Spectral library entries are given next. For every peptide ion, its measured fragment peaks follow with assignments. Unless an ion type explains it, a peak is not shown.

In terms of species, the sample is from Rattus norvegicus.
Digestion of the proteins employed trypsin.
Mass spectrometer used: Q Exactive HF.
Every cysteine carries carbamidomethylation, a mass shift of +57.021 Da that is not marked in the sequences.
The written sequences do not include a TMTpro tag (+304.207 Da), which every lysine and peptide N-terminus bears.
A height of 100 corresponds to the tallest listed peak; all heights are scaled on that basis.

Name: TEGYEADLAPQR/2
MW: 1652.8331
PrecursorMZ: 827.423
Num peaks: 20
175.12 19 y1
305.21 11 intact tag
383.20 30 y3-NH3
400.23 18 y3
406.26 12 b1
471.27 8 y4
535.30 12 b2
584.35 100 y5
592.33 6 b3
699.38 6 y6
755.39 7 b4
770.42 21 y7
884.43 17 b5
899.46 6 y8
1062.52 6 y9
1070.50 66 b7
1119.54 29 y10
1183.58 19 b8
1248.58 18 y11
1254.62 28 b9
Probability: 99%

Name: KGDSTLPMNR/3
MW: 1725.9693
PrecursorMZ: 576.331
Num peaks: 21
158.09 2 y1-NH3
175.12 12 y1
272.14 4 y2-NH3
305.21 4 intact tag
500.23 10 y4-NH3
517.26 14 y4
570.66 3 precursor-NH3^3
630.34 4 y5
731.39 4 y6
737.52 2 b1
818.42 46 y7
909.56 11 b3
933.45 2 y8
990.47 14 y9
996.60 2 b4
1069.65 2 a5
1079.64 3 b5-H2O
1097.64 15 b5
1182.73 5 a6
1210.73 19 b6
1726.98 100 precursor
Probability: 99%

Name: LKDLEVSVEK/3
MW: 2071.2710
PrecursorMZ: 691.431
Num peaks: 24
305.21 19 intact tag
418.30 14 b1
451.32 36 y1
562.35 6 y2-H2O
580.36 28 y2
679.43 15 y3
766.46 43 y4
865.53 21 y5
965.63 46 b3
994.57 12 y6
1078.71 13 b4
1107.66 17 y7
1179.76 12 a5
1207.75 72 b5
1222.69 9 y8
1278.83 6 a6
1306.82 32 b6
1375.85 16 b7-H2O
1393.86 34 b7
1474.91 11 b8-H2O
1492.92 7 b8
1621.97 18 b9
1654.99 9 y9
2072.28 100 precursor
Probability: 99%

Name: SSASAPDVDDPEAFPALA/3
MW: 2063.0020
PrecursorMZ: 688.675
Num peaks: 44
120.08 28 F immonium
141.10 18 internal AP-CO
169.10 40 internal AP
185.09 5 internal PD-CO
185.13 3 y2-H2O
199.11 7 internal PE-CO
203.14 17 y2
213.09 32 internal PD
217.13 3 internal FP-CO
227.10 25 internal PE
245.13 4 internal FP
282.18 14 internal PAL
298.14 25 internal PEA
312.16 6 internal PDV
316.17 5 internal AFP
342.13 5 internal DPE
371.23 25 y4
392.25 8 b1
413.17 4 internal DPEA
427.18 14 internal PDVD
445.21 7 internal PEAF
457.16 3 internal DDPE
461.27 3 b2-H2O
479.28 10 b2
518.30 4 y5
522.32 4 a3
542.21 28 internal PDVDD
550.32 22 b3
609.35 7 a4
613.30 3 internal PEAFPA
619.34 42 b4-H2O
637.35 63 b4
680.39 20 a5
690.37 27 b5-H2O
708.38 100 b5
902.45 3 b7-H2O
920.46 31 b7
1019.53 10 b8
1134.56 11 b9
1231.58 7 b10-H2O
1249.59 37 b10
1346.64 2 b11
1457.67 3 b12-H2O
1475.68 3 b12
Probability: 99%

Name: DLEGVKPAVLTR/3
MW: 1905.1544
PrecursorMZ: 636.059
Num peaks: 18
175.12 9 y1
305.21 5 intact tag
420.24 7 b1
533.32 2 b2
544.86 2 y7^2
656.41 13 y6
662.37 5 b3
719.39 4 b4
818.46 4 b5
1088.71 2 y7
1244.80 11 y9
1250.76 20 b6
1329.81 2 b7-H2O
1373.84 4 y10
1418.85 5 b8
1486.93 14 y11
1517.92 5 b9
1906.16 100 precursor
Probability: 99%